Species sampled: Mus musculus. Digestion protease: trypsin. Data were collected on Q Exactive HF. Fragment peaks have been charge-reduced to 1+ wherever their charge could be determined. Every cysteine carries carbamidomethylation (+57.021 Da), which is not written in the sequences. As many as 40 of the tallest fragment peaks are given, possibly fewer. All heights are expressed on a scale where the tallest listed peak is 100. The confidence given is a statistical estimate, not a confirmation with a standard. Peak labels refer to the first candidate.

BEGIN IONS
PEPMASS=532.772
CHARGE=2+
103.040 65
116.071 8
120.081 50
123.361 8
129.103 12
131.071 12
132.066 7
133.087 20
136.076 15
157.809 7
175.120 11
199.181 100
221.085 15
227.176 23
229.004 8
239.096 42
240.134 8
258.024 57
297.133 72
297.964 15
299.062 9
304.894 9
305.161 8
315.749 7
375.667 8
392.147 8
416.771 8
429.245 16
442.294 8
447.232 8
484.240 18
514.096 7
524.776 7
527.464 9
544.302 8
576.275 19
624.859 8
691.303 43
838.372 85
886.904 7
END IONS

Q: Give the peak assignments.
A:
175.120 y1
447.232 y4
576.275 y5
691.303 y6
838.372 y7
227.176 b2
199.181 a2
392.147 int(FDE)
120.081 F immonium

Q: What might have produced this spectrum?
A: {"ILFDEANSR": "99%"}

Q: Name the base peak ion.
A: Peak m/z 199.181 -> a2: the first 2 residues (IL), charge 1+, minus CO.

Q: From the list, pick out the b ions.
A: b2.

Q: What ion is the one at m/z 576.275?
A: The ion y5 gives the peak at m/z 576.275; it corresponds to the last 5 residues (EANSR), charge 1+.

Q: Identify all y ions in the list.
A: y1, y4, y5, y6 and y7.